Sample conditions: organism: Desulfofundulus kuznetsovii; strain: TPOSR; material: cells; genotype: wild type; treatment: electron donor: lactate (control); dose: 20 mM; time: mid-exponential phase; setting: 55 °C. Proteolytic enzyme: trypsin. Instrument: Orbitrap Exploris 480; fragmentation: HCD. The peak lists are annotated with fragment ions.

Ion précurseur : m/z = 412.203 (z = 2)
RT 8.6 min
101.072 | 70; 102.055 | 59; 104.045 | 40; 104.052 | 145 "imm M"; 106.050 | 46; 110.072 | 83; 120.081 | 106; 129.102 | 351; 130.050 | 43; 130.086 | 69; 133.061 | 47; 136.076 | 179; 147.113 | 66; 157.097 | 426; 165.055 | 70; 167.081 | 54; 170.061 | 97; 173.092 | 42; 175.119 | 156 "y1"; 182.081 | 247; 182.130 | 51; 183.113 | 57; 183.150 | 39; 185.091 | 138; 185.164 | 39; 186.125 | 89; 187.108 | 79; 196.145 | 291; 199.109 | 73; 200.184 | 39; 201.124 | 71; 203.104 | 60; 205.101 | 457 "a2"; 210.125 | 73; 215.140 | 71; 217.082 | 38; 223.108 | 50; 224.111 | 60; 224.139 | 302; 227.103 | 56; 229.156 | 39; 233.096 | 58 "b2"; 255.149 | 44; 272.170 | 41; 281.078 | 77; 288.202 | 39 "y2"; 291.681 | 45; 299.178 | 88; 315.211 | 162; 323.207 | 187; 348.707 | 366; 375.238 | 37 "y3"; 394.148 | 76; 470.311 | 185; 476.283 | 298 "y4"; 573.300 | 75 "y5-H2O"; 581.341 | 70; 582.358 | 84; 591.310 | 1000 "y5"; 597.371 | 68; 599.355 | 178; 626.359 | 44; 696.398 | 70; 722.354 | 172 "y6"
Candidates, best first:
- TMDTSLR 99%
Modified residues: none
Chemical formula: C32H58N10O13S
Monoisotopic mass: 822.3906 Da
Explained intensity: 30%
Backbone bonds with an ion: 6 of 6
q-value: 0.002
Termini: one end was not made by the enzyme
Order taken from the database: none